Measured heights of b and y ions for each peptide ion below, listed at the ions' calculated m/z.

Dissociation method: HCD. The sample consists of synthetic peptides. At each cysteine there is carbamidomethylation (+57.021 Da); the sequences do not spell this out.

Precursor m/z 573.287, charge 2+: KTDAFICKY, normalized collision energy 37
182.081   29 (y1+)
230.150   21 (b2+)
310.176   100 (y2+)
345.177   21 (b3+)
416.214   14 (b4+)
470.207   64 (y3+)
563.282   43 (b5+)
583.291   14 (y4+)
676.366   21 (b6+)

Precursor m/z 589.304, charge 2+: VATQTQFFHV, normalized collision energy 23
118.086   3 (y1+)
171.113   42 (b2+)
255.145   15 (y2+)
272.160   19 (b3+)
400.219   10 (b4+)
402.214   14 (y3+)
453.727   7 (y7++)
501.267   8 (b5+)
504.251   100 (y8++)
530.764   36 (b9++)
539.769   19 (y9++)
549.282   30 (y4+)
629.325   6 (b6+)
677.341   26 (y5+)
778.388   94 (y6+)
906.447   32 (y7+)
1007.495   76 (y8+)
1060.521   5 (b9+)
1078.532   21 (y9+)

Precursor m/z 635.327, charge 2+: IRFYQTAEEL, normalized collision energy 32
132.102   47 (y1+)
261.145   7 (y2+)
270.192   10 (b2+)
354.695   5 (b5++)
405.219   12 (b6++)
417.261   5 (b3+)
440.737   5 (b7++)
580.324   17 (b4+)
708.383   46 (b5+)
809.430   39 (b6+)
880.468   61 (b7+)
1009.510   100 (b8+)
1138.553   35 (b9+)

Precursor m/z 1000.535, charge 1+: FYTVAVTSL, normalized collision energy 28
219.134   8 (y2+)
311.139   36 (b2+)
320.182   22 (y3+)
412.187   72 (b3+)
490.287   14 (y5+)
511.255   29 (b4+)
582.292   100 (b5+)
589.356   4 (y6+)
681.361   36 (b6+)
690.403   1 (y7+)
782.408   15 (b7+)
869.440   3 (b8+)

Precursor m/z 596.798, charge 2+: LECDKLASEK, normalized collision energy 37
147.113   100 (y1+)
243.134   92 (b2+)
276.155   26 (y2+)
338.205   3 (y6++)
363.187   73 (y3+)
380.189   1 (b6++)
395.719   3 (y7++)
403.165   17 (b3+)
434.225   87 (y4+)
475.734   66 (y8++)
518.192   7 (b4+)
540.255   29 (y9++)
547.309   80 (y5+)
646.286   18 (b5+)
675.404   52 (y6+)
759.371   13 (b6+)
790.430   49 (y7+)
830.408   7 (b7+)
917.440   3 (b8+)
950.461   90 (y8+)
1046.482   2 (b9+)
1079.504   28 (y9+)

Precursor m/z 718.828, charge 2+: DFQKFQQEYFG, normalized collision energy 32
223.108   100 (y2+)
263.103   30 (b2+)
386.171   12 (y3+)
391.161   22 (b3+)
461.725   9 (b7++)
519.256   8 (b4+)
526.246   7 (b8++)
666.325   21 (b5+)
794.383   25 (b6+)
918.399   5 (y7+)
922.442   20 (b7+)
1051.484   39 (b8+)
1214.548   12 (b9+)

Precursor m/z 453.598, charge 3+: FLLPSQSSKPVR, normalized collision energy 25
261.160   29 (b2+)
371.240   3 (y3+)
374.244   2 (b3+)
401.233   2 (y7++)
444.749   6 (y8++)
493.275   100 (y9++)
549.817   72 (y10++)
586.367   1 (y5+)
606.359   5 (y11++)
673.399   3 (y6+)
801.458   1 (y7+)
888.490   2 (y8+)

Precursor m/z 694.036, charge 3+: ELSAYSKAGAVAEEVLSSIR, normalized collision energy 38
175.119   45 (y1+)
243.134   19 (b2+)
288.203   8 (y2+)
330.166   5 (b3+)
375.235   23 (y3+)
401.203   5 (b4+)
462.267   85 (y4+)
575.351   100 (y5+)
651.298   1 (b6+)
674.420   64 (y6+)
715.404   6 (y14++)
803.462   51 (y7+)
850.430   2 (b8+)
907.452   5 (b9+)
919.486   2 (y18++)
932.505   42 (y8+)
978.489   9 (b10+)
1003.542   45 (y9+)
1102.610   15 (y10+)
1173.647   6 (y11+)
1230.669   28 (y12+)
1301.706   23 (y13+)

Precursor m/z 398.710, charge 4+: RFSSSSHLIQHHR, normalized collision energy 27
156.593   23 (y2++)
175.119   87 (y1+)
225.122   27 (y3++)
304.177   9 (b2+)
312.178   100 (y2+)
314.179   61 (y7+++)
343.190   16 (y8+++)
345.693   27 (y5++)
391.209   36 (b3+)
395.186   69 (b7++)
402.235   87 (y6++)
449.237   71 (y3+)
451.728   93 (b8++)
470.765   61 (y7++)
473.241   10 (b12+++)
478.241   33 (b4+)
479.244   22 (y12+++)
508.270   42 (b9++)
514.281   35 (y8++)
557.797   20 (y9++)
565.273   35 (b5+)
572.299   45 (b10++)
577.295   43 (y4+)
640.828   8 (b11++)
644.829   9 (y11++)
652.305   69 (b6+)
690.379   39 (y5+)
789.364   19 (b7+)
803.464   27 (y6+)
1143.591   11 (b10+)

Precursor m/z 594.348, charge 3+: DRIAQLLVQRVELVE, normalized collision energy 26
148.060   61 (y1+)
247.129   22 (y2+)
292.661   2 (b5++)
349.203   6 (b6++)
360.213   3 (y3+)
405.745   7 (b7++)
455.279   3 (b8++)
584.315   5 (b5+)
597.359   5 (b10++)
646.893   6 (b11++)
697.399   12 (b6+)
711.415   49 (b12++)
744.425   2 (y6+)
767.957   100 (b13++)
810.483   5 (b7+)
817.491   80 (b14++)
872.484   4 (y7+)
971.552   6 (y8+)